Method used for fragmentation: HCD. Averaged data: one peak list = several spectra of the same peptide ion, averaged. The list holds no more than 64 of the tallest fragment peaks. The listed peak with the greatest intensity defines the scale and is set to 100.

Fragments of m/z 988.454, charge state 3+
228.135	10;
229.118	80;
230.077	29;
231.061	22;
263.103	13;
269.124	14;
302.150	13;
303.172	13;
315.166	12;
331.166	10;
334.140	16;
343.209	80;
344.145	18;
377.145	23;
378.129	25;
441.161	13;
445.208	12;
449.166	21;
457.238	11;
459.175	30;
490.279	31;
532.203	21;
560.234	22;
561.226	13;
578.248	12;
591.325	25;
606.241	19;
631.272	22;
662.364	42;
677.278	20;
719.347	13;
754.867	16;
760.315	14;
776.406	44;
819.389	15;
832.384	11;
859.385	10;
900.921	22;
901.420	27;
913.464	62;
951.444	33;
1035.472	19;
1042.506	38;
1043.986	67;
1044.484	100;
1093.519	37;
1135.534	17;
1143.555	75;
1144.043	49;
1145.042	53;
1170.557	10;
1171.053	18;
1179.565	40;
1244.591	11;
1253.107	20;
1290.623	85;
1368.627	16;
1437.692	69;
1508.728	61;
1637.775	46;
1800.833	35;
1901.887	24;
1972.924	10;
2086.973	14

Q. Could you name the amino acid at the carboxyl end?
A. Arginine [R].

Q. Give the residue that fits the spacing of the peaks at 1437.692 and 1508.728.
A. Gap: 71.036 | Match: alanine (A) | Residue mass: 71.037

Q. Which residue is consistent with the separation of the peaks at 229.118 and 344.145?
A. Gap of 115.027 observed, consistent with residue mass 115.027 for asparagine (N) with deamidation.

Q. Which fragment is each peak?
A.
- 1044.484: y18++ M+1
- 1290.623: y11
- 229.118: b2
- 343.209: y3
- 1143.555: y10
- 1437.692: y12
- 1043.986: y18++
- 913.464: y8
- 1508.728: y13
- 1144.043: y20++
- 1637.775: y14
- 776.406: y7
- 662.364: y6
- 1179.565: y21++
- 1042.506: y9
- 1093.519: y19++
- 1800.833: y15
- 951.444: y16++
- 490.279: y4
- 459.175: b4
- 901.420: y15++ M+1
- 378.129: int N[+0.9840]DF
- 591.325: y5
- 1901.887: y16
- 900.921: y15++
- 231.061: int N[+0.9840]D
- 449.166: int N[+0.9840]DFA
- 677.278: b6
- 1253.107: y22++
- 1035.472: y18-NH3++
- 606.241: b5
- 1171.053: y21-NH3++
- 344.145: b3
- 1135.534: y20-NH3++
- 754.867: y13++
- 334.140: int DFA
- 819.389: y14++
- 760.315: b7-H2O
- 2086.973: y18
- 441.161: b4-H2O
- 719.347: y12++
- 263.103: int DF
- 578.248: a5
- 315.166: int TVN
- 457.238: y8++
- 1244.591: y22-NH3++
- 1972.924: y17
- 1170.557: y21-H2O++
- 859.385: b8-H2O

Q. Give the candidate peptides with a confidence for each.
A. {"DLN[+0.9840]DFATVNATYEAFFTEHNATFPAR": "99%"}

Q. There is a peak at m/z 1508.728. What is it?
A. m/z 1508.728 = y13; the last 13 residues (AFFTEHNATFPAR), charge 1+.